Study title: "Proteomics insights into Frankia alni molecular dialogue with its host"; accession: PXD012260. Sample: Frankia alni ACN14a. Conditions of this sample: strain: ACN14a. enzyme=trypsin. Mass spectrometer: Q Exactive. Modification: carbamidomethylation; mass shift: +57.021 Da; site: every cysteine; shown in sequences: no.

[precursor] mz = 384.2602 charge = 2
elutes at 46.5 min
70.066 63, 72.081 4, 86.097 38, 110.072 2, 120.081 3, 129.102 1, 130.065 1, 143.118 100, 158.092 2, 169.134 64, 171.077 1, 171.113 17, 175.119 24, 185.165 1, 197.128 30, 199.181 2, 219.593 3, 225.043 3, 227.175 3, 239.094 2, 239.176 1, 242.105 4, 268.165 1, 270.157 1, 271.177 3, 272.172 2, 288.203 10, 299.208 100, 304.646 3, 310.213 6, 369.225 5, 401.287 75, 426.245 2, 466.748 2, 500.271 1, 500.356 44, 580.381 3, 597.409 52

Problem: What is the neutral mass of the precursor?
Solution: Subtract 1.00728 from the m/z and multiply the result by 2: 766.506 Da.

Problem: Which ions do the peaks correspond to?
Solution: 70.07 (immonium P); 72.08 (immonium V); 86.10 (immonium L/I); 143.12 (a2); 158.09 (y1-NH3); 169.13 (int(PV-CO)); 171.11 (b2); 175.12 (y1); 197.13 (int(PV)); 199.18 (int(LL-CO)); 227.18 (int(LL)); 268.17 (b3); 271.18 (y2-NH3); 288.20 (y2); 299.21 (y5²⁺); 310.21 (int(LPV)); 401.29 (y3); 500.36 (y4); 580.38 (y5-NH3); 597.41 (y5)

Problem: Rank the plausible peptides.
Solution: GLPVLLR - very strong

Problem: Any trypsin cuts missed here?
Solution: None.

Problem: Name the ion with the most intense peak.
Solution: Peak m/z 299.208 -> y5²⁺: the last 5 residues (PVLLR), charge 2+.

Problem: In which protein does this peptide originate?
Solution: Glycosyl transferase (FRAAL4552, Q0RH39), residues 235 to 241.

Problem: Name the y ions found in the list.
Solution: y1, y2, y3, y4 and y5.